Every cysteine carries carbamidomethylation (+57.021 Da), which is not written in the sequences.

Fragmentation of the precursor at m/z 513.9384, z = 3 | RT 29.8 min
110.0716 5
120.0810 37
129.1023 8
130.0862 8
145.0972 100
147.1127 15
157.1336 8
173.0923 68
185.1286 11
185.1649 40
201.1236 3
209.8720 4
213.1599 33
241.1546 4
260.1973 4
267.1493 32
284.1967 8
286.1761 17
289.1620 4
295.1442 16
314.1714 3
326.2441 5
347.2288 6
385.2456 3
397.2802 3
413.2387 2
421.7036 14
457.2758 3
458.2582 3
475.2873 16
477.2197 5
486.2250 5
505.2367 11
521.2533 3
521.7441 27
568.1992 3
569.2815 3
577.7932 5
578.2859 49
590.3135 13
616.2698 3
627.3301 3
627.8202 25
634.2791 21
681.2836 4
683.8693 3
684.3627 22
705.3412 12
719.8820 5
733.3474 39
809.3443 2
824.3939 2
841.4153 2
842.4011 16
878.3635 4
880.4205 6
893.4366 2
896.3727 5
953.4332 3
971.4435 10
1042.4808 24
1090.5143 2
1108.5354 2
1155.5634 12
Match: TALVIAEHDN[Deamidated]QSIK
Confidence: 99%
Chemical formula: C66H110N18O24
Intensity explained: 74%
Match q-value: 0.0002
Observed mass: 1538.793 Da
Labelled peaks:
110.0716 5 imm. H
120.0810 37 ?
129.1023 8 y1-H2O
130.0862 8 y1-NH3
145.0972 100 a2
147.1127 15 y1
157.1336 8 int(AL-CO)
173.0923 68 b2
185.1286 11 int(AL)
185.1649 40 int(LV-CO)
201.1236 3 int(SI)
209.8720 4 ?
213.1599 33 int(LV)
241.1546 4 ?
260.1973 4 y2
267.1493 32 ?
284.1967 8 int(ALV)
286.1761 17 b3
289.1620 4 ?
295.1442 16 ?
314.1714 3 int(IAE)
326.2441 5 int(LVI)
347.2288 6 y3
385.2456 3 b4
397.2802 3 int(ALVI)
413.2387 2 int(VIAE)
421.7036 14 y7^2
457.2758 3 y4-H2O
458.2582 3 y4-NH3
475.2873 16 y4
477.2197 5 y8-H2O^2
486.2250 5 y8^2
505.2367 11 ?
521.2533 3 ?
521.7441 27 y9^2
568.1992 3 ?
569.2815 3 y10-H2O^2
577.7932 5 ?
578.2859 49 y10^2
590.3135 13 y5
616.2698 3 ?
627.3301 3 ?
627.8202 25 y11^2
634.2791 21 ?
681.2836 4 ?
683.8693 3 ?
684.3627 22 y12^2
705.3412 12 y6
719.8820 5 y13^2
733.3474 39 ?
809.3443 2 ?
824.3939 2 y7-H2O
841.4153 2 ?
842.4011 16 y7
878.3635 4 ?
880.4205 6 ?
893.4366 2 ?
896.3727 5 ?
953.4332 3 y8-H2O
971.4435 10 y8
1042.4808 24 y9
1090.5143 2 ?
1108.5354 2 ?
1155.5634 12 y10

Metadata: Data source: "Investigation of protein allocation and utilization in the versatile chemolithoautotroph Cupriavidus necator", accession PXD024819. Sample from Cupriavidus necator H16. Sample details: strain: H16 (DSM 428); genome: GCA_000009285.2; material: whole cells; setting: chemostat steady state; medium: minimal medium, ammonium limitation (fructose carbon source); dilution rate: 0.20 per hour. The digest was prepared with trypsin. These are HCD spectra acquired on Q Exactive HF.